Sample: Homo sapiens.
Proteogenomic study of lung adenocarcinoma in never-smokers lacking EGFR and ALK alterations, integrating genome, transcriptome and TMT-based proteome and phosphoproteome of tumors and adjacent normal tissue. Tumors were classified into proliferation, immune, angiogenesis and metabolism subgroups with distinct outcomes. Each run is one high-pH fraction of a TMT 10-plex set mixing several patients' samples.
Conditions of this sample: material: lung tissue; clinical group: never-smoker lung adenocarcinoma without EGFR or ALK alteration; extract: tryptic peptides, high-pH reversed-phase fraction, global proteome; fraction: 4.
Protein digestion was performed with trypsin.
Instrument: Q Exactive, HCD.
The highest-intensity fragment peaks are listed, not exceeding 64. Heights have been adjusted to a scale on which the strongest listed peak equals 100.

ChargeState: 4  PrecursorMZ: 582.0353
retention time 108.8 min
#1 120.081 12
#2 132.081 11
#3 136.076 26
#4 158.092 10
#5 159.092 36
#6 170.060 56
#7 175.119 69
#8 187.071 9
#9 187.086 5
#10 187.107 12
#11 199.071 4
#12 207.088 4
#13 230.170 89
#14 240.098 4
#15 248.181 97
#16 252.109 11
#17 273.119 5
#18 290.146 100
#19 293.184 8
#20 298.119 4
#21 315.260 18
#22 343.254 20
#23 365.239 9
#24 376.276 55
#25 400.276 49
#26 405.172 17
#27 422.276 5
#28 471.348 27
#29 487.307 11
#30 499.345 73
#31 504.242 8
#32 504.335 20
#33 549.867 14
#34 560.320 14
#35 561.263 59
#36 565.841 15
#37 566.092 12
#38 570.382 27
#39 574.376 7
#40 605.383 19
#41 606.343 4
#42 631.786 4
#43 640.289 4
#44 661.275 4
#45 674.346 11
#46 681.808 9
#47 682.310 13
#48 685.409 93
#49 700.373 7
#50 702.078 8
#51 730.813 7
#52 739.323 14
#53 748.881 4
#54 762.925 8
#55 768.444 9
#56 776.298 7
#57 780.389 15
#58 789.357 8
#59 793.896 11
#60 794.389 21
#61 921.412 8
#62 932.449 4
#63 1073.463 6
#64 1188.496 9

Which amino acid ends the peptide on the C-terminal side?
R = arginine.

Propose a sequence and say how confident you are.
(tmt)-IGVADVDM(ox)SRDSC(cam)IGVDDR (very likely)

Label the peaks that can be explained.
158.092: y1-NH3
175.119: y1
187.071: internal AD
230.170: cleaved tag
273.119: y2-NH3
290.146: y2
315.260: a1
343.254: b1
400.276: b2
405.172: y3
471.348: a3
499.345: b3
504.242: y4
561.263: y5
570.382: b4
640.289: y11 2+
674.346: y6
685.409: b5
921.412: y8